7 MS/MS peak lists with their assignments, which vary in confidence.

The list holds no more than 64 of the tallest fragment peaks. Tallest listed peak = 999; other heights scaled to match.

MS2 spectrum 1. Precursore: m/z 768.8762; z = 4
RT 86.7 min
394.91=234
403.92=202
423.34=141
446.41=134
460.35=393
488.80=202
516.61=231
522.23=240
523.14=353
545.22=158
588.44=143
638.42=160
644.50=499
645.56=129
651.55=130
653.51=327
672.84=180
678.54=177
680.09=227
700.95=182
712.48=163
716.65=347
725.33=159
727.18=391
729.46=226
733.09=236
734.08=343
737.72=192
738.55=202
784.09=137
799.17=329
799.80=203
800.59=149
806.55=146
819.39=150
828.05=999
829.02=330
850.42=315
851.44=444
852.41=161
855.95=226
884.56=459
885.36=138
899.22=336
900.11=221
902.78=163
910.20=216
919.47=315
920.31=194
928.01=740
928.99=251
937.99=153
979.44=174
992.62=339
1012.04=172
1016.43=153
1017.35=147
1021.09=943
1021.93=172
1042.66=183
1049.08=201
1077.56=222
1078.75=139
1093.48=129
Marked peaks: none
Putative IDs: no confident match

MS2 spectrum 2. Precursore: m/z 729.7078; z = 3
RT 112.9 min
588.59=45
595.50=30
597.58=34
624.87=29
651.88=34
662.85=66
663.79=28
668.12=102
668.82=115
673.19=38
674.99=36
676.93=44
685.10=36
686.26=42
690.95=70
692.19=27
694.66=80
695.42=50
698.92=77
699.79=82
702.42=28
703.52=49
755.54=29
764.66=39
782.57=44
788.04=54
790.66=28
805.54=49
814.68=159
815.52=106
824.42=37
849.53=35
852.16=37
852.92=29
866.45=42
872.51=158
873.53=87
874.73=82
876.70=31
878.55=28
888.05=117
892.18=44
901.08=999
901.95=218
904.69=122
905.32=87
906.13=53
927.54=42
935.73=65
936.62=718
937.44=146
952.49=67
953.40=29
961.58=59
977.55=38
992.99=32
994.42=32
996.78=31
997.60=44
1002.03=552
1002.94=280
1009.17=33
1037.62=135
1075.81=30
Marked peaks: 872.51: y14²⁺; 901.08: y15²⁺; 936.62: y16²⁺; 1002.03: y17²⁺; 1037.62: y18²⁺
Putative IDs:
#1 LAMAGDTFTAEYVEFEVK[Label:2H(4)]R[Label:13C(6)]	90%
Theoretical neutral mass: 2186.0963 Da
Precursor mass error: +2.4 ppm
Cleavages seen: 5 of 18
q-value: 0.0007
Taxon: Homo sapiens
Order not fixed by the main ion series: D6-R19

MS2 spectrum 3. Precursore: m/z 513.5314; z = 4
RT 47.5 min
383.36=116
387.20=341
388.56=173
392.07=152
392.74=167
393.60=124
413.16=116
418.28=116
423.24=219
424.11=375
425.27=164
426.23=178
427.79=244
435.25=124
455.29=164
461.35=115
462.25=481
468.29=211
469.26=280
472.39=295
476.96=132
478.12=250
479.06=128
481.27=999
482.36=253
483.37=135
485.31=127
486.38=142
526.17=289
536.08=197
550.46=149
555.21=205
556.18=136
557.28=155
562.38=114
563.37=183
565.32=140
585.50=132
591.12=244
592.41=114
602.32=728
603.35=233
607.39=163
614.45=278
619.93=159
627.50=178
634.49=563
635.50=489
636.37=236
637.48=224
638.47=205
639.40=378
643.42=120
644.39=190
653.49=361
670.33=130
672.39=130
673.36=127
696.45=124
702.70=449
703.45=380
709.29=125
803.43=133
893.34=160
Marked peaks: none
Putative IDs: no peptide assigned

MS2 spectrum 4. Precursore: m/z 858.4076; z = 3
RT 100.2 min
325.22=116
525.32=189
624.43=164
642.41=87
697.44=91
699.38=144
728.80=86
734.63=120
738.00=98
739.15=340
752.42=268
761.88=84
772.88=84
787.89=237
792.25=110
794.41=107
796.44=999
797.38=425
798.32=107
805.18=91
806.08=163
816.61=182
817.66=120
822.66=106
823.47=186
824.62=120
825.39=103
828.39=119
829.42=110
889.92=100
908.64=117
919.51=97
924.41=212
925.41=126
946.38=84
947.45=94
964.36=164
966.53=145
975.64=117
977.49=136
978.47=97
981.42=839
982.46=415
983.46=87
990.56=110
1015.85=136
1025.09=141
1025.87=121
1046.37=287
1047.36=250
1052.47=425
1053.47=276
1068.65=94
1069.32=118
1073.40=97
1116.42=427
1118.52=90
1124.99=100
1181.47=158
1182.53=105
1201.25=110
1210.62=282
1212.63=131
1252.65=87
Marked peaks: 325.22: y3; 525.32: y5; 624.43: y6; 739.15: y7; 796.44: y8; 924.41: y9; 981.42: y10; 1052.47: y11; 1181.47: y12; 1252.65: y13; 1118.52: y21²⁺; 699.38: b6; 947.45: b8; 1046.37: b9; 975.64: b18²⁺; 1025.09: b19²⁺; 1068.65: b20²⁺; 1124.99: b21²⁺; 752.42: b13-H2O²⁺; 787.89: b14-H2O²⁺; 1116.42: b21-H2O²⁺ or b21-NH3²⁺; 797.38: y8+i; 925.41: y9+i; 982.46: y10+i; 1053.47: y11+i; 1182.53: y12+i
Putative IDs:
#1 AHEPTYFTVDC[Carbamidomethyl]AEAGQGDVSIGIK[Label:13C(6)15N(2)]	99%
Theoretical neutral mass: 2572.1995 Da
Precursor mass error: +0.6 ppm
Cleavages seen: 15 of 23
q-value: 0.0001
Taxon: Homo sapiens
Order not fixed by the main ion series: A1-E3, P4-Y6, F7-T8, D10-C11, G22-K24

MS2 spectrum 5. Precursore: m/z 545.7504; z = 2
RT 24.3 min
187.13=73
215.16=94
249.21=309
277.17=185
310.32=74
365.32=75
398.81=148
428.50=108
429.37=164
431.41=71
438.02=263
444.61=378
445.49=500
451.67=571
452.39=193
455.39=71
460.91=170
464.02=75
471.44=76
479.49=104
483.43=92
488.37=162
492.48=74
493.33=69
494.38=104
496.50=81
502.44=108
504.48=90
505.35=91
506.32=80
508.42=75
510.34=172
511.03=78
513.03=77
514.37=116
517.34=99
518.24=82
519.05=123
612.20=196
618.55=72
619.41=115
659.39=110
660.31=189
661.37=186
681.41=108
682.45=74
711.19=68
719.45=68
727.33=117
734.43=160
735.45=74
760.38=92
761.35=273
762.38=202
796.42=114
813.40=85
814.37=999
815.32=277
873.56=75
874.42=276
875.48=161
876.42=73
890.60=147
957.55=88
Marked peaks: 365.32: y3; 612.20: y5; 727.33: y6; 814.37: y7; 277.17: b2; 813.40: b7; 249.21: a2; 815.32: y7+i
Putative IDs:
#1 YLSDSC[Carbamidomethyl]SPR[Label:13C(6)]	99%
Theoretical neutral mass: 1089.4856 Da
Precursor mass error: +0.6 ppm
Cleavages seen: 5 of 8
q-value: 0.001
Taxon: Homo sapiens
Order not fixed by the main ion series: Y1-L2, S5-C6, P8-R9

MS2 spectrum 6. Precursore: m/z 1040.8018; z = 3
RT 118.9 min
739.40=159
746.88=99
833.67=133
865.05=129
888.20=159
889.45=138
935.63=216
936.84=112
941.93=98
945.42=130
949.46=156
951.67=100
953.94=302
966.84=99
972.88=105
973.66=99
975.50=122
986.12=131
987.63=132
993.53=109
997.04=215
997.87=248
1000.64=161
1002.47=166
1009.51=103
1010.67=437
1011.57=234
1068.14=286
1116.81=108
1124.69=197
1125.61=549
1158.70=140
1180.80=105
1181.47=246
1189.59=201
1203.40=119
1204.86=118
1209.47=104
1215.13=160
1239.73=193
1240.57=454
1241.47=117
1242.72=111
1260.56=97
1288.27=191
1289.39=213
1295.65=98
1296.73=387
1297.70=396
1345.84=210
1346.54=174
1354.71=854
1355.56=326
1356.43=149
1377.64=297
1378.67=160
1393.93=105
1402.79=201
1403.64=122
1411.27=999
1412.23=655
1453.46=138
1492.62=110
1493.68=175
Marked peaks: 739.40: y5; 949.46: y7; 1240.57: y10; 1377.64: y11; 1492.62: y12; 953.94: y16²⁺; 1010.67: y17²⁺; 1068.14: y18²⁺; 1189.59: y20²⁺; 1296.73: y22²⁺; 1354.71: y23²⁺; 1411.27: y24²⁺; 1241.47: y10+i; 1378.67: y11+i
Putative IDs:
#1 LWLDNTENDLNQGDDHGFSPLHWAC[Carbamidomethyl]R[Label:13C(6)15N(4)]	99%
Theoretical neutral mass: 3119.3819 Da
Precursor mass error: +0.5 ppm
Cleavages seen: 12 of 25
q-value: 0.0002
Taxon: Homo sapiens
Order not fixed by the main ion series: L1-W2, N5-T6, E7-N8, N11-D14, G17-S19, P20-L21, H22-R26

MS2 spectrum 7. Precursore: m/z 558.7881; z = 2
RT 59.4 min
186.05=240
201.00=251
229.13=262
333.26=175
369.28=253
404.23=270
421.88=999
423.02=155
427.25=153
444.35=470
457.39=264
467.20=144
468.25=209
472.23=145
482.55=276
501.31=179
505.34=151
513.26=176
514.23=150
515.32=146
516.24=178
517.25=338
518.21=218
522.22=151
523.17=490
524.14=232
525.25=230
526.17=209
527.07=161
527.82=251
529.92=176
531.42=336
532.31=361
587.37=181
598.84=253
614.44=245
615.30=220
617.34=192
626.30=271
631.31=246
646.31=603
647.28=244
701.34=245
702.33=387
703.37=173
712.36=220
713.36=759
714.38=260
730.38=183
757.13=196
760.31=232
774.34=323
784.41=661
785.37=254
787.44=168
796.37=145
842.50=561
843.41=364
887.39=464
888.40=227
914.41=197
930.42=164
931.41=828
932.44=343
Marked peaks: 369.28: y3; 626.30: y6; 713.36: y7; 784.41: y8; 931.41: y9; 186.05: b2; 333.26: b3; 404.23: b4; 914.41: y9-NH3; 617.34: b7-H2O; 730.38: b8-H2O; 714.38: y7+i; 785.37: y8+i; 932.44: y9+i
Putative IDs:
#1 GQFASSGLSMK[Label:2H(4)]	99%
Theoretical neutral mass: 1115.5583 Da
Precursor mass error: +3.0 ppm
Cleavages seen: 5 of 10
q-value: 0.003
Taxon: Homo sapiens
Order not fixed by the main ion series: G1-Q2, S6-L8, S9-K11

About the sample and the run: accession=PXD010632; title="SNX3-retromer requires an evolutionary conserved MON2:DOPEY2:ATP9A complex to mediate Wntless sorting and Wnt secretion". The sample under study is from Homo sapiens. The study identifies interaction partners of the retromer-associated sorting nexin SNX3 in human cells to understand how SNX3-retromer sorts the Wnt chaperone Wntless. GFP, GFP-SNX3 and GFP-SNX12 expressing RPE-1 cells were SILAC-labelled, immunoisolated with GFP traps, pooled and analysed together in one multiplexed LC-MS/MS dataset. Sample conditions: strain: RPE-1; material: cell lysate; extract: GFP nanotrap immunoprecipitation; silac channels: GFP (light), GFP-SNX3 (medium), GFP-SNX12 (heavy). Protein cleavage by trypsin. Recorded with CID fragmentation (instrument: LTQ Orbitrap Velos). Expect fragment mass errors of up to 0.5 m/z.